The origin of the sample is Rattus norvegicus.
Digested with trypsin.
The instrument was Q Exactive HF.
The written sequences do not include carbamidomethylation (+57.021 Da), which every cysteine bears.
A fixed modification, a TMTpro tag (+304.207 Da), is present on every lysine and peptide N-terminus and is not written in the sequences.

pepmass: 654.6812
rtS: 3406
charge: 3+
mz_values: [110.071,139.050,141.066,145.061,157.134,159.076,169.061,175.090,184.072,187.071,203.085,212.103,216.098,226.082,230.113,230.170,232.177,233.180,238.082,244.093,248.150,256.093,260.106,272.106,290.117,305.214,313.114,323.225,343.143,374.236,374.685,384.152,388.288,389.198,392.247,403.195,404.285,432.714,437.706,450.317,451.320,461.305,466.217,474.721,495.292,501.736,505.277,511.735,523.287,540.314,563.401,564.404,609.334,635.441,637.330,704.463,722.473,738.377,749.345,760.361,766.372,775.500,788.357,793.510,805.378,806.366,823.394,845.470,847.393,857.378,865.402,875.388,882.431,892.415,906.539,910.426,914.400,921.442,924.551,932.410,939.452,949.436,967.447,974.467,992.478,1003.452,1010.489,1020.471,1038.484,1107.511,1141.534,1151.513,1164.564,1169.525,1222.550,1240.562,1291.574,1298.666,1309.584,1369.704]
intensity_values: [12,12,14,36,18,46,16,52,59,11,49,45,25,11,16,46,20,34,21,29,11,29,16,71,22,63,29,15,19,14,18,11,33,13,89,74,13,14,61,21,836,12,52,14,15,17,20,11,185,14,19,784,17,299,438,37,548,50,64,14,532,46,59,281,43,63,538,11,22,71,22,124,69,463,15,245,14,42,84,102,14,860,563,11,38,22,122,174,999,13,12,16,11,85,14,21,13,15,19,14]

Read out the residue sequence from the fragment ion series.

Precursor record: m/z 654.6812 | charge 3+ | neutral mass 1961.022 Da.

y ions in order from the C-terminus, measured from water plus a proton (19.018):
y1 451.320: +432.302 = K(+304.21)
y2 564.404: +113.084 = L/I
y3 635.441: +71.037 = A
y4 722.473: +87.032 = S
y5 793.510: +71.037 = A
y6 924.551: +131.041 = M
MH+ - last y ion: 1037.48 = a gap (residues unknown)

From the N-terminus, the b series, with one proton (1.007) as its origin:
b1 392.247: +391.240 = S with the terminal +304.21
b2 523.287: +131.040 = M
b3 637.330: +114.043 = N
b4 766.372: +129.042 = E
b5 823.394: +57.022 = G
b6 910.426: +87.032 = S
b7 967.447: +57.021 = G
b8 1038.484: +71.037 = A
b9 1169.525: +131.041 = M
b10 1240.562: +71.037 = A

The peptide matched here is SMNEGSGAMASALK; its mass is calculated as 1961.021 Da. Caveat: nothing in these steps tells L from I.

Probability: 99%
Explained peaks: 141.066 (internal AS-H2O), 145.061 (internal GS), 159.076 (internal AS), 169.061 (internal EG-H2O), 175.090 (internal AM-CO), 187.071 (internal EG), 203.085 (internal AM), 212.103 (internal ASA-H2O), 216.098 (internal SGA), 226.082 (internal NE-H2O), 230.113 (internal ASA), 244.093 (internal NE), 260.106 (internal GAM), 272.106 (internal MAS-H2O), 290.117 (internal MAS), 305.214 (whole tag), 392.247 (b1), 451.320 (y1), 495.292 (a2), 505.277 (b2-H2O), 523.287 (b2), 564.404 (y2), 609.334 (a3), 635.441 (y3), 637.330 (b3), 704.463 (y4-H2O), 722.473 (y4), 738.377 (a4), 749.345 (b4-NH3), 766.372 (b4), 775.500 (y5-H2O), 793.510 (y5), 805.378 (b5-H2O), 806.366 (b5-NH3), 823.394 (b5), 882.431 (a6), 892.415 (b6-H2O), 906.539 (y6-H2O), 910.426 (b6), 924.551 (y6), 939.452 (a7), 949.436 (b7-H2O), 967.447 (b7), 1010.489 (a8), 1020.471 (b8-H2O), 1038.484 (b8), 1141.534 (a9), 1151.513 (b9-H2O), 1169.525 (b9), 1222.550 (b10-H2O), 1240.562 (b10), 1309.584 (b11-H2O)